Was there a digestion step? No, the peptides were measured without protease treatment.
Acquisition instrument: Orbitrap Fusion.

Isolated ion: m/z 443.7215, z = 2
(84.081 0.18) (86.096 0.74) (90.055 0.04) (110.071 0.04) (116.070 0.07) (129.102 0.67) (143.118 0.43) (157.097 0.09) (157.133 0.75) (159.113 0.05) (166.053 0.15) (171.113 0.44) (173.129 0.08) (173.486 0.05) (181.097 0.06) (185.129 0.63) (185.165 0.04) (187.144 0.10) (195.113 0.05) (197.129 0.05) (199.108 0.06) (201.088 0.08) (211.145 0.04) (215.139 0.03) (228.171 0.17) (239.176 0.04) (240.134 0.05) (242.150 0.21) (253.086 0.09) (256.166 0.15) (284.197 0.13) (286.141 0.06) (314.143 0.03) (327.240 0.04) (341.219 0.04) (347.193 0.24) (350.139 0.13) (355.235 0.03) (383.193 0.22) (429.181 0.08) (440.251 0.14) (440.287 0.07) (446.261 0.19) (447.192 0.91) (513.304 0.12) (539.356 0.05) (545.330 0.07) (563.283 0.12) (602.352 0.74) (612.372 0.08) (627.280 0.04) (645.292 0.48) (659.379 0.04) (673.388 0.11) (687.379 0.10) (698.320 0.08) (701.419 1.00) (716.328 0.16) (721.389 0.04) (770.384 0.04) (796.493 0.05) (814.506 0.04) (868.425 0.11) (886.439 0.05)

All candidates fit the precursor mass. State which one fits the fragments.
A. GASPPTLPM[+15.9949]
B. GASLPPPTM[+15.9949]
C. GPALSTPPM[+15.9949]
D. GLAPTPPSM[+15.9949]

Best fit: D

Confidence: secure
Peak annotations:
m/z 166.05: y1
m/z 253.09: y2
m/z 350.14: y3
m/z 447.19: y4
m/z 645.29: y6
m/z 716.33: y7
m/z 171.11: b2
m/z 242.15: b3
m/z 440.25: b5
m/z 721.39: b8
m/z 286.14: y3-CH4SO
m/z 383.19: y4-CH4SO
m/z 429.18: y4-H2O
m/z 627.28: y6-H2O
m/z 698.32: y7-H2O
m/z 143.12: a2
m/z 886.44: precursor
m/z 86.10: Imm-L/I
Another precursor seems to contribute: ALVGVVKEA, 2+, precursor 443.27. Ions: y1 90.06, b2 185.13, b3 284.20, b4 341.22, y3 347.19, b5 440.29, y4 446.26, b6 539.36, y5 545.33, y6 602.35, y7 701.42, b8 796.49, y8 814.51